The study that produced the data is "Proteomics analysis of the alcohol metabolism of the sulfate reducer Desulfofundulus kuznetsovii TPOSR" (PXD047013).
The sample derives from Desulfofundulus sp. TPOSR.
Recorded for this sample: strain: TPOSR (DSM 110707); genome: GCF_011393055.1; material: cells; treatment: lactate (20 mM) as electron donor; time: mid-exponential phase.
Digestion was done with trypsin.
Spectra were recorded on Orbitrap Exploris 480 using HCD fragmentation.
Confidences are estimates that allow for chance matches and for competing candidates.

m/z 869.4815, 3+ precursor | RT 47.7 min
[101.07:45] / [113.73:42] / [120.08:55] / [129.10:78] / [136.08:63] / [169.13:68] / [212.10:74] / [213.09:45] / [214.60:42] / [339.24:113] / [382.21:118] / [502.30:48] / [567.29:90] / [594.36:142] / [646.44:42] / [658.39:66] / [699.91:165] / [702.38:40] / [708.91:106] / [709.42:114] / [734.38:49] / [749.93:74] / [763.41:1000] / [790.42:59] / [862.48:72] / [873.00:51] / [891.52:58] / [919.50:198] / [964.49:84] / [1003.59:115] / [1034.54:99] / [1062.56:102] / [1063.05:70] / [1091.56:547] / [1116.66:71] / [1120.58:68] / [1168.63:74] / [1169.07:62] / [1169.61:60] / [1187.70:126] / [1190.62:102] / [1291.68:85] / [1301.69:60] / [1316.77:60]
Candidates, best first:
1) KPIPPILEDLAQTVGDGVPVASYAR (prob. 0.99)
Elemental formula: C118H192N30O36; Calculated mass: 2605.4116 Da; Precursor mass error: +4.3 ppm; Bond coverage: 13 of 24; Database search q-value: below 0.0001; Residues the ladder does not order: K1-I3, P4-I6, L7-D9, P19-V20, A21-R25
Fragment ions: 101.07 Q immonium; 136.08 Y immonium; 339.24 b3; 382.21 y7^2; 502.30 b9^2; 567.29 y5; 594.36 b11^2; 646.44 b6; 658.39 b12^2; 699.91 b13-H2O^2; 708.91 b13^2; 709.42 b13^2 isotope; 749.93 b14-NH3^2; 763.41 y7; 862.48 y8; 919.50 y9; 1003.59 b9; 1034.54 y10; 1091.56 y11; 1116.66 b10; 1187.70 b11; 1190.62 y12; 1291.68 y13